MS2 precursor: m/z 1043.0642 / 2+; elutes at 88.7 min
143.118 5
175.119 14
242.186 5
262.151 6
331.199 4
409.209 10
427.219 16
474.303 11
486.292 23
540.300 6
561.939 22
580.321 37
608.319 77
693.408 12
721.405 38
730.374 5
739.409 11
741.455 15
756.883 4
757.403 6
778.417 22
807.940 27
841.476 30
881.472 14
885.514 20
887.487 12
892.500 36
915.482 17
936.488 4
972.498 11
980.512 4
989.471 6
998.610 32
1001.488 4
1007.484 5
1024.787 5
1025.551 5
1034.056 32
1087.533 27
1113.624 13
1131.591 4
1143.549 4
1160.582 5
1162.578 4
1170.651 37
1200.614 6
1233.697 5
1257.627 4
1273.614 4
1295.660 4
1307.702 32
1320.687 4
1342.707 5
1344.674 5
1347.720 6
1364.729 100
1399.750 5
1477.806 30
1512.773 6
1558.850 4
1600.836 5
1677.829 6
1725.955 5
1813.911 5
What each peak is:
175.119  y1
262.151  y2
474.303  y4
580.321  a5
608.319  b5
693.408  a6
721.405  b6
739.409  y15++
741.455  y7
756.883  b15++
778.417  b7
807.940  y16++
881.472  y17++
885.514  y9
887.487  a8
915.482  b8
972.498  b9
1034.056  precursor-H2O++
1087.533  b10
1113.624  y11
1170.651  y12
1200.614  b11
1257.627  b12
1307.702  y13
1344.674  b13
1364.729  y14
1477.806  y15
1512.773  b15
Plausible peptides: {"(-17.03)-QLVFHIGHGDLGSPAVLVSR": "confident, 99%"}
Chemical formula: C95H149N27O26
Monoisotopic mass: 2084.1167 Da
Backbone bonds with an ion: 15 of 19
From protein: GDH/6PGL endoplasmic bifunctional protein (H6PD, O95479)
Residues: 397-416
Taxon: Homo sapiens

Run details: Organism(s): Homo sapiens. Conditions of this sample: strain: NB4; material: cells; medium: RPMI-1640; method: label-free nanoLC-MS/MS, Q Exactive, Top10 HCD. Protein digestion was performed with trypsin. Frag. method: HCD.